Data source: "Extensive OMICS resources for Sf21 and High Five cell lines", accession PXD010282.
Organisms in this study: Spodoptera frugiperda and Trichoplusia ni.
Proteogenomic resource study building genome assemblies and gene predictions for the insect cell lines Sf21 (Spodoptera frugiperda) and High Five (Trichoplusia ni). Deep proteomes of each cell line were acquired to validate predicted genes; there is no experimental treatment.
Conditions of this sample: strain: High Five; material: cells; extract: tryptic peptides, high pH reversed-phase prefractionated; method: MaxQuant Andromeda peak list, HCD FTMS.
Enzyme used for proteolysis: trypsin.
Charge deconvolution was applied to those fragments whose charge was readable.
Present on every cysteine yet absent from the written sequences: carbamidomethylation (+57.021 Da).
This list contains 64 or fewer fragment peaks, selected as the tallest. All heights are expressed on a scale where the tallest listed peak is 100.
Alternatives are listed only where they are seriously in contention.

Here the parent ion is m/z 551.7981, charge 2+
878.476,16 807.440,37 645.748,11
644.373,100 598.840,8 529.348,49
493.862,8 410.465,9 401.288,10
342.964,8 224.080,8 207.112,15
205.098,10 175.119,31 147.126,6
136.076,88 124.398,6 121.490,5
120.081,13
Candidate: (-17.03)-QLAYDQLLR - 99%
Mods: cyclisation to pyroglutamate on the N-terminus | Elemental formula: C50H79N13O15 | Precursor mass error: -0.2 ppm | Bond coverage: 6 of 8 | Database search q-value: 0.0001 | Protein's organism: Trichoplusia ni | Precursor neutral mass: 1101.582 Da | Order taken from the database: Q1-L2
Explained peaks:
Y immonium 136.076
y1 175.119
b2-H2O 207.112
y3 401.288
y4 529.348
y5 644.373
y6 807.440
y7 878.476